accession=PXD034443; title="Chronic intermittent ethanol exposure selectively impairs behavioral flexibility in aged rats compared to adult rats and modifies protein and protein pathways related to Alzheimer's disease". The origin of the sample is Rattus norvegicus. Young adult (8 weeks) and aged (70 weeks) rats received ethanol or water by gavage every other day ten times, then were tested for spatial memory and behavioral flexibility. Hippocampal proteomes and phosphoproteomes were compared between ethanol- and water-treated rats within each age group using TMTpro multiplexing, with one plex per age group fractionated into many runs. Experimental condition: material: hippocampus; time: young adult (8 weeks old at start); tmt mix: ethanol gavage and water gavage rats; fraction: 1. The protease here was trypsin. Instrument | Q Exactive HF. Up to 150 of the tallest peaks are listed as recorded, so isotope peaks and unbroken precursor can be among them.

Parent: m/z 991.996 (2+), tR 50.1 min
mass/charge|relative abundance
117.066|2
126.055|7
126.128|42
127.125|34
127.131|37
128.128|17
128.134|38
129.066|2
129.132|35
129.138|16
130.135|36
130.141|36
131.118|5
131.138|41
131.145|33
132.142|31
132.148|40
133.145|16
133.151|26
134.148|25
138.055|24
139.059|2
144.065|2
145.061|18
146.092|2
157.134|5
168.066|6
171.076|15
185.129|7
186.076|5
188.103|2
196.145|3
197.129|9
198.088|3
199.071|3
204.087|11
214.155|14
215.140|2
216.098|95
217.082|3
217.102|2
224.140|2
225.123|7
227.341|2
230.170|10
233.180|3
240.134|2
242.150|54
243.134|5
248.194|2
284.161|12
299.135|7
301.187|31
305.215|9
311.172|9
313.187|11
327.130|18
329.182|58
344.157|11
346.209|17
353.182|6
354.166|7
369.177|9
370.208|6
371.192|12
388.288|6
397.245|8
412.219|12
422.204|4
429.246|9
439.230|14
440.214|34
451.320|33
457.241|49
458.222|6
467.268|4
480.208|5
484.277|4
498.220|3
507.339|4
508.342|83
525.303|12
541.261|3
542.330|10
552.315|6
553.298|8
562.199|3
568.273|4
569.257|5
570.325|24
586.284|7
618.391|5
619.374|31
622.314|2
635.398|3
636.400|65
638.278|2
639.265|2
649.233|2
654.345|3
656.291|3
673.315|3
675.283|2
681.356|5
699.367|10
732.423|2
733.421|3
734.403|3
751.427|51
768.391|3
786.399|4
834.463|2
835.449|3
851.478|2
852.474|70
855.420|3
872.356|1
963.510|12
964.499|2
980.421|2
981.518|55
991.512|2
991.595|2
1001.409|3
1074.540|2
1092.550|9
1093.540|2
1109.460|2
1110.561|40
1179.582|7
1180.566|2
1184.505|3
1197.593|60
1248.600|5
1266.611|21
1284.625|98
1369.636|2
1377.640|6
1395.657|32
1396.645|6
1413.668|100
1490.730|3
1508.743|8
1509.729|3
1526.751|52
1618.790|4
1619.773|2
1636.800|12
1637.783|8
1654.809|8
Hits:
* SGALQIESSEETDQGK(+304.21) | firm
Mods: a TMTpro tag on K16
Theoretical neutral mass: 1981.9765 Da
Explained intensity: 85%
Cleavages seen: 14 of 15
Residues whose order the peaks leave open: S1-G2
Assigned peaks:
117.066: a2
126.128: reporter
127.125: reporter
127.131: reporter
128.128: reporter
128.134: reporter
129.066: internal GA
129.132: reporter
129.138: reporter
130.135: reporter
130.141: reporter
131.138: reporter
131.145: reporter
132.142: reporter
132.148: reporter
133.145: reporter
133.151: reporter
134.148: reporter
145.061: b2
157.134: internal AL-CO
185.129: internal AL
188.103: a3
198.088: b3-H2O
199.071: internal ES-H2O
214.155: internal LQ-CO
215.140: internal IE-CO
216.098: b3
217.082: internal ES
217.102: b3 iso1
225.123: internal IE-H2O
242.150: internal LQ
243.134: internal IE
301.187: a4
305.215: intact tag
311.172: b4-H2O
313.187: internal ALQ
329.182: b4
353.182: internal QIE-H2O
370.208: internal GALQ
371.192: internal QIE
429.246: a5
439.230: b5-H2O
440.214: b5-NH3
451.320: y1
457.241: b5
458.222: internal QIES
484.277: internal LQIE
508.342: y2
542.330: a6
552.315: b6-H2O
553.298: b6-NH3
570.325: b6
618.391: y3-H2O
619.374: y3-NH3
636.400: y3
681.356: b7-H2O
699.367: b7
733.421: y4-H2O
734.403: y4-NH3
751.427: y4
768.391: b8-H2O
786.399: b8
834.463: y5-H2O
835.449: y5-NH3
852.474: y5
855.420: b9-H2O
963.510: y6-H2O
964.499: y6-NH3
981.518: y6
1092.550: y7-H2O
1110.561: y7
1179.582: y8-H2O
1180.566: y8-NH3
1197.593: y8
1266.611: y9-H2O
1284.625: y9
1395.657: y10-H2O
1413.668: y10
1508.743: y11-H2O
1526.751: y11
1636.800: y12-H2O
1637.783: y12-NH3
1654.809: y12